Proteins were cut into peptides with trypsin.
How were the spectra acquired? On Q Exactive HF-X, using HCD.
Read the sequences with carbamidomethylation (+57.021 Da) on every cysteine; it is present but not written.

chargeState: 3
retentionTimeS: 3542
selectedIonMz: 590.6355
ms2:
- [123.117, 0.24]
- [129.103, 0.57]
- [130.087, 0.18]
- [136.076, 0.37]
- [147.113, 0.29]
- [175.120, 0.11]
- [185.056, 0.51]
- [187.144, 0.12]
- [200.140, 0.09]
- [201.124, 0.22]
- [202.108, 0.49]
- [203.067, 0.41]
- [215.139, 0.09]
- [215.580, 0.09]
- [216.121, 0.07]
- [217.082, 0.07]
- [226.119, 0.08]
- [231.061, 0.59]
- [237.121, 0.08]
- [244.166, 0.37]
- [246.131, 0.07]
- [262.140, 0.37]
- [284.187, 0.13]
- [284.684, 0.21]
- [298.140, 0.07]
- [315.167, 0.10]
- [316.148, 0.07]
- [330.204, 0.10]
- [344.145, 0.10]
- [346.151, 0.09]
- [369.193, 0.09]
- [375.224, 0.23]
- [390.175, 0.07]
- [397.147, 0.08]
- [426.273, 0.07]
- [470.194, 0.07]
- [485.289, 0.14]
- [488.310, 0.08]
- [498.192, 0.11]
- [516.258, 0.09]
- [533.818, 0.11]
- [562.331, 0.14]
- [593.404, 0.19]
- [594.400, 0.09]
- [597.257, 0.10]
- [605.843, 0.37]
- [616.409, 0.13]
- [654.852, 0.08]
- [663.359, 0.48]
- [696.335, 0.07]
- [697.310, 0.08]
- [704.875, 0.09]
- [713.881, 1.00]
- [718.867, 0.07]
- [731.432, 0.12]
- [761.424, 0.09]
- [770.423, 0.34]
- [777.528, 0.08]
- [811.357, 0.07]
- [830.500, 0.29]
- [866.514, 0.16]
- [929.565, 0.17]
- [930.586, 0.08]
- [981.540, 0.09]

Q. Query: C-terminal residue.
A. K = lysine.

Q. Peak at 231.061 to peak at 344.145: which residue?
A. For a gap of 113.084, the match is leucine or isoleucine (L/I), with residue mass 113.084.

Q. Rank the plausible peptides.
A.
* DDLTDSGHVVDKILDK, firm, 99%

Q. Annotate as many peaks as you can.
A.
713.881: y13 2+
231.061: b2
129.103: y1-H2O
663.359: y12 2+
203.067: a2
605.843: y11 2+
262.140: y2
770.423: y14 2+
147.113: y1
830.500: y7
375.224: y3
130.087: y1-NH3
929.565: y8
562.331: y10 2+
616.409: y5
731.432: y6
187.144: int LT-CO
533.818: y9 2+
344.145: b3
704.875: y13-H2O 2+
215.139: int LT
761.424: y14-H2O 2+
488.310: y4
397.147: int DSGH
316.148: a3
217.082: int TD

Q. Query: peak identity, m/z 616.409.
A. The peak at m/z 616.409 comes from y5, that is, the last 5 residues (KILDK), charge 1+.

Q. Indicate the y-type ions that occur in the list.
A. y1, y2, y3, y4, y5, y6, y7, y8, y9, y10, y11, y12, y13 and y14.